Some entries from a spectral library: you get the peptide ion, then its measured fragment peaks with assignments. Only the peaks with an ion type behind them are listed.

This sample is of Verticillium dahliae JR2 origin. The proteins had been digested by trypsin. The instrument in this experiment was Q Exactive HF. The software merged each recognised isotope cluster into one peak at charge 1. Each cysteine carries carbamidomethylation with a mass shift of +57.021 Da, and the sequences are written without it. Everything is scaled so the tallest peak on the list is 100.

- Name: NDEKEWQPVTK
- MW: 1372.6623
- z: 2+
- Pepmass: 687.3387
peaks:
{129.102, 59.4} "y1-H2O+"
{130.086, 8.3} "y1-NH3+"
{147.113, 34.9} "y1+"
{230.077, 33.0} "b2+"
{230.152, 11.4} "y2-H2O+"
{248.161, 58.6} "y2+"
{298.176, 8.8} "int(PVT)"
{359.120, 15.5} "b3+"
{444.280, 100.0} "y4+"
{616.250, 11.4} "b5+"
{758.415, 15.0} "y6+"
{887.461, 45.5} "y7+"
{913.362, 8.3} "b7-NH3+"
How sure: 0.99

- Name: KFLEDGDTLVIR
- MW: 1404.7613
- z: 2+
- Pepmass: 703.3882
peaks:
{101.108, 4.9} "a1+"
{120.081, 14.4} "immonium F"
{175.119, 18.3} "y1+"
{215.139, 5.3} "int(TL)"
{233.165, 9.2} "int(FL-CO)"
{243.134, 6.1} "int(LE)"
{258.161, 8.8} "b2-H2O+"
{259.143, 7.8} "b2-NH3+"
{261.160, 5.6} "int(FL)"
{276.170, 15.0} "b2+"
{288.203, 6.3} "y2+"
{361.260, 4.1} "a3+"
{371.244, 11.0} "b3-H2O+"
{372.230, 3.0} "b3-NH3+"
{387.271, 4.6} "y3+"
{389.255, 10.5} "b3+"
{518.297, 3.4} "b4+"
{601.404, 31.9} "y5+"
{633.325, 4.7} "b5+"
{716.438, 3.4} "y6+"
{773.453, 38.6} "y7+"
{805.371, 3.2} "b7+"
{888.478, 39.2} "y8+"
{999.509, 6.8} "y9-H2O+"
{1017.522, 50.2} "y9+"
{1019.500, 3.1} "b9+"
{1130.605, 78.8} "y10+"
{1277.673, 57.0} "y11+"
{1405.765, 100.0} "precursor+"
How sure: 0.99

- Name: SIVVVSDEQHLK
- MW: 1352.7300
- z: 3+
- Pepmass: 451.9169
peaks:
{102.055, 6.4} "immonium E"
{110.072, 8.2} "immonium H"
{129.102, 22.3} "y1-H2O+"
{130.086, 3.2} "y1-NH3+"
{147.113, 9.9} "y1+"
{173.129, 100.0} "a2+"
{201.123, 22.6} "b2+"
{397.256, 5.5} "y3+"
{446.238, 3.2} "precursor-NH3+++"
{478.243, 6.0} "y8++"
{769.377, 5.4} "y6+"
{856.411, 23.6} "y7+"
{955.490, 16.1} "y8+"
How sure: 0.99

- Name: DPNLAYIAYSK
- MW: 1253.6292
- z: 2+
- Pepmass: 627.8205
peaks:
{87.056, 32.7} "immonium N"
{129.102, 100.0} "y1-H2O+"
{130.087, 32.9} "y1-NH3+"
{136.076, 38.0} "immonium Y"
{147.112, 53.9} "y1+"
{185.092, 33.5} "a2+"
{213.088, 29.8} "b2+"
{216.135, 24.6} "y2-H2O+"
{234.145, 79.6} "y2+"
{325.189, 10.9} "int(PNL)"
{327.130, 38.6} "b3+"
{348.193, 29.4} "int(LAY)"
{397.209, 26.5} "y3+"
{468.246, 36.1} "y4+"
{581.332, 11.8} "y5+"
{744.392, 30.9} "y6+"
{815.424, 47.0} "y7+"
How sure: 0.99